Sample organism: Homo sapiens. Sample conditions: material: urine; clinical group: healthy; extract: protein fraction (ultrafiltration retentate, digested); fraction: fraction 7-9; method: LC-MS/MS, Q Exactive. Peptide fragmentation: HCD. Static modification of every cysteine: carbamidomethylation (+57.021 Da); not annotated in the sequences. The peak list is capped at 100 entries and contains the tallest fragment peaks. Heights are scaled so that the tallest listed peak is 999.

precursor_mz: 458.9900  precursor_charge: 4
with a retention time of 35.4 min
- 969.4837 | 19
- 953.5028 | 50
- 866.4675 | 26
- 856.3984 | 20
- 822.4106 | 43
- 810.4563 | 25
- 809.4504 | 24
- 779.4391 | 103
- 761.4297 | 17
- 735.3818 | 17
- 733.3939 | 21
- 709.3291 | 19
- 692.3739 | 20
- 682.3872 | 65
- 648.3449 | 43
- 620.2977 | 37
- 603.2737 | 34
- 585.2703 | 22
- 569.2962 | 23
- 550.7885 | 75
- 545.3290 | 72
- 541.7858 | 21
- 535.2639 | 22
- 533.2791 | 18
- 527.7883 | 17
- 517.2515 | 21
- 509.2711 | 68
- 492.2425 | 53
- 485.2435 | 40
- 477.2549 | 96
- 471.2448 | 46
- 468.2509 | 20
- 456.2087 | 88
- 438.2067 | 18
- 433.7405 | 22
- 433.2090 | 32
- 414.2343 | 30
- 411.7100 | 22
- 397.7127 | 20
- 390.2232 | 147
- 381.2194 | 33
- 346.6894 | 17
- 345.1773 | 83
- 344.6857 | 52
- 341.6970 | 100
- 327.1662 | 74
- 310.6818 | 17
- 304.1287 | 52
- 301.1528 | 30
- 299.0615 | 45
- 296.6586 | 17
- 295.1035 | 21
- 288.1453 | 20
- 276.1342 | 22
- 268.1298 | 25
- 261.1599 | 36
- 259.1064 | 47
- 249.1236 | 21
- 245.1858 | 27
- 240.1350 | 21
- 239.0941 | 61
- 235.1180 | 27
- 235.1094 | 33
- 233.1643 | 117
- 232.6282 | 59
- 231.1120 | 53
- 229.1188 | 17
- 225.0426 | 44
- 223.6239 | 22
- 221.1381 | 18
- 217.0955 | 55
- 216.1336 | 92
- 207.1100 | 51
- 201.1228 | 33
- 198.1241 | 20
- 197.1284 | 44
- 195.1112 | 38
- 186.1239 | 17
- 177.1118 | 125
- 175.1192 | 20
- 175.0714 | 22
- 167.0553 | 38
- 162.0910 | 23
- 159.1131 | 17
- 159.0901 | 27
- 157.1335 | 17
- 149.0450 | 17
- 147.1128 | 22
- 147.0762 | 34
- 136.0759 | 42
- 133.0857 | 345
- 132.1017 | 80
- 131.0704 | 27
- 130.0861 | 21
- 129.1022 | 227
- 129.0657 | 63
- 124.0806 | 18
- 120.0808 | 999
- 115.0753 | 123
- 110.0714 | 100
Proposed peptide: SKEFQLFSSPHGKDLL (high)
Mods: none | Monoisotopic mass: 1831.9468 Da | Cleavages seen: 12 of 15 | From protein: Serotransferrin (TF, P02787) | Residues the ladder does not order: S1-K2, G12-D14
Annotation: {"imm H": 110.07, "imm F": 120.08, "y1": 132.10, "SS-CO internal": 147.08, "SS internal": 175.07, "GK internal": 186.12, "b2-H2O": 198.12, "DL-CO internal": 201.12, "b2": 216.13, "FS-H2O internal": 217.10, "DL internal": 229.12, "LF-CO internal": 233.16, "FS internal": 235.11, "PH internal": 235.12, "y2": 245.19, "LF internal": 261.16, "FQ internal": 276.13, "b3-H2O": 327.17, "y6²⁺": 341.70, "b3": 345.18, "y7-H2O²⁺": 381.22, "y7²⁺": 390.22, "GKDL internal": 414.23, "y8²⁺": 433.74, "HGKD internal": 438.21, "y9-H2O²⁺": 468.25, "y9²⁺": 477.25, "b4": 492.24, "PHGKD internal": 535.26, "y10-H2O²⁺": 541.79, "y5": 545.33, "y10²⁺": 550.79, "b5-NH3": 603.27, "b5": 620.30, "PHGKDL internal": 648.34, "y6": 682.39, "y7-H2O": 761.43, "y7": 779.44, "y8": 866.47, "y9": 953.50}